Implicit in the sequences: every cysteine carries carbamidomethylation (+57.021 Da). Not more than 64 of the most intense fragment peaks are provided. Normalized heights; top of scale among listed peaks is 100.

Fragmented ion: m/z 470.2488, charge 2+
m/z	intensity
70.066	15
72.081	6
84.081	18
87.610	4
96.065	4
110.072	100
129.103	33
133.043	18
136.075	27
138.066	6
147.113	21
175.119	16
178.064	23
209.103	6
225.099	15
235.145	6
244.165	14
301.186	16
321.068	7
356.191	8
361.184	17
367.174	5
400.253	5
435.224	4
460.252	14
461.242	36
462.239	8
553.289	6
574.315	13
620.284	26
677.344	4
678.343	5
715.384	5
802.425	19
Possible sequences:
- HSESVVGPK (confidence 99%)
Modifications: none
Chemical formula: C40H66N12O14
Error: +1.0 ppm
Share of listed intensity explained: 57%
Protein match: Uncharacterized protein (100118242, A0A7M7G364)
Position in protein: 51-59
Stretches of unproven order: E3-V5
Annotation: 147.113 (y1), 244.165 (y2), 301.186 (y3), 400.253 (y4), 715.384 (y7), 802.425 (y8), 225.099 (b2), 129.103 (y1-H2O), 461.242 (parent-H2O++), 70.066 (imm. P), 72.081 (imm. V), 84.081 (imm. K-NH3), 110.072 (imm. H)

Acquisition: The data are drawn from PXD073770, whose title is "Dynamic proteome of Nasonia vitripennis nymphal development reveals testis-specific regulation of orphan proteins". The biological material was derived from Nasonia vitripennis. The protein sample was treated with trypsin for digestion. For these measurements the instrument was Q Exactive HF.